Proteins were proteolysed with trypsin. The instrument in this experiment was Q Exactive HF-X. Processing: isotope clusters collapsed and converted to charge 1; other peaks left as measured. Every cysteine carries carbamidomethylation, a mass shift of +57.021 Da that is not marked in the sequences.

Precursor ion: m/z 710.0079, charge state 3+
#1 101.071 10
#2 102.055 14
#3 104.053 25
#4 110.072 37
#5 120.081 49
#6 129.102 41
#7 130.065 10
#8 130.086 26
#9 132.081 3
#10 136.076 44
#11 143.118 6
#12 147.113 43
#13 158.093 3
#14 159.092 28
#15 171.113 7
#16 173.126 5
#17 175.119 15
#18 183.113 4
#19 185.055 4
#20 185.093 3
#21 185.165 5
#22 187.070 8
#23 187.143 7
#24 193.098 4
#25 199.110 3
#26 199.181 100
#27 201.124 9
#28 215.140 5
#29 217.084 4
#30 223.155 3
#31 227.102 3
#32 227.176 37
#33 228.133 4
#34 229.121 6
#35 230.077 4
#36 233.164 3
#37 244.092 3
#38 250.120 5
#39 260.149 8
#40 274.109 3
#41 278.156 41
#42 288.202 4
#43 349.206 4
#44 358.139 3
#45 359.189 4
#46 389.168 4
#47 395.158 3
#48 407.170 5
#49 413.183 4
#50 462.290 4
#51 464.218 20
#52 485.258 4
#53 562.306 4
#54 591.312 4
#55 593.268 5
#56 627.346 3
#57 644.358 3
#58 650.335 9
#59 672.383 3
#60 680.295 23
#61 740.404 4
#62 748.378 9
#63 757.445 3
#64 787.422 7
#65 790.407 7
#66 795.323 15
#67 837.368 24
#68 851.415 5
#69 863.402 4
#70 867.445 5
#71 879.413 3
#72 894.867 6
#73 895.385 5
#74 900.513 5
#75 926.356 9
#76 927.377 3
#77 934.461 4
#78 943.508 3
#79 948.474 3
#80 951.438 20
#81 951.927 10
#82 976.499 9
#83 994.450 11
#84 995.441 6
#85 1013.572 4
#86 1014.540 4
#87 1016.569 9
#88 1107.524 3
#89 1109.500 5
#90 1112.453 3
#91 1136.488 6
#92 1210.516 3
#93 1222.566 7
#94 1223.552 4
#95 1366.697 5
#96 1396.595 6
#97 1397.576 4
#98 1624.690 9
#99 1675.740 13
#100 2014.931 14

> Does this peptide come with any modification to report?
None to report.

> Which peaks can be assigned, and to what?
102.055 -> imm. E, 104.053 -> imm. M, 129.102 -> y1-H2O, 130.086 -> y1-NH3, 136.076 -> imm. Y, 147.113 -> y1, 159.092 -> imm. W, 187.070 -> internal-EG, 199.181 -> a2, 201.124 -> internal-ID-CO, 217.084 -> internal-SE, 227.176 -> b2, 229.121 -> internal-ID, 278.156 -> y2, 464.218 -> y4, 593.268 -> y5, 680.295 -> y6, 795.323 -> y7, 837.368 -> y13++, 894.867 -> y14++, 926.356 -> y8, 951.438 -> y15++, 1016.569 -> b8, 1112.453 -> y9, 2014.931 -> y16

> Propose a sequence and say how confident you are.
ILIDIREYWMDSEGEMK
Match probability: 99%

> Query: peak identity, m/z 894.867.
The peak at m/z 894.867 belongs to y14++, i.e. the last 14 residues (DIREYWMDSEGEMK), charge 2+.